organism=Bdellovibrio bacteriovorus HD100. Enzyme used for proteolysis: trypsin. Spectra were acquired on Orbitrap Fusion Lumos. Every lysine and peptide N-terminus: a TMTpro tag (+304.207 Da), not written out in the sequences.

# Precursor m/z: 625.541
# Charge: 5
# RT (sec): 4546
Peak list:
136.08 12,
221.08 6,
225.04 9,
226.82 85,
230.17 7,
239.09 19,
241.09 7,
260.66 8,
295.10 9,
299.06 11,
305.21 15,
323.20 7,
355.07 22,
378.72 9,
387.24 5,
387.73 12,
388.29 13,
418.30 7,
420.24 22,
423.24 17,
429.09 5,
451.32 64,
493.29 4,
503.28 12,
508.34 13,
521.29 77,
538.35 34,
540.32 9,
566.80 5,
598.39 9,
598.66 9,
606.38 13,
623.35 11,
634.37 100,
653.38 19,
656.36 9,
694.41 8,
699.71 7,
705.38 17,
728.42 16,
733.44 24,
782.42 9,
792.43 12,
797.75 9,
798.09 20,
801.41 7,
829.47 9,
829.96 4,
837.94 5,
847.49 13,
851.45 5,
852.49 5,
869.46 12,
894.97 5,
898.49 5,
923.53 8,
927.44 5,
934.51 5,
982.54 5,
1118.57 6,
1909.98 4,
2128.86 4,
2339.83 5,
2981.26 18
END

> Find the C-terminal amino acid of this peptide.
That is lysine (K).

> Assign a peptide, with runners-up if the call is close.
DTLVNYFTAHKDQLSEDSK (prob. 99%)

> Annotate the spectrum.
136.08 is immonium Y; 305.21 is whole tag; 420.24 is b(1)+; 451.32 is y(1)+; 493.29 is a(2)+; 503.28 is b(2)-H2O+; 521.29 is b(2)+; 538.35 is y(2)+; 606.38 is a(3)+; 634.37 is b(3)+; 653.38 is y(3)+; 656.36 is y(12)+++; 705.38 is y(13)+++; 733.44 is b(4)+; 782.42 is y(4)+; 797.75 is y(15)+++; 798.09 is y(15)+++ 13C; 829.47 is y(9)++; 847.49 is b(5)+; 851.45 is y(5)-H2O+; 869.46 is y(5)+; 982.54 is y(6)+

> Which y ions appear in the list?
y1, y2, y3, y4, y5, y6, y9, y12, y13 and y15.

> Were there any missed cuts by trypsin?
No cut occurred after K11, so the count is 1.

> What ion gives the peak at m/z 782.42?
m/z 782.42 is assigned as y(4)+, that is, the last 4 residues (EDSK), charge 1+.

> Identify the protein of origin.
Histidine--tRNA ligase (hisS, P60913), residues 179 to 197.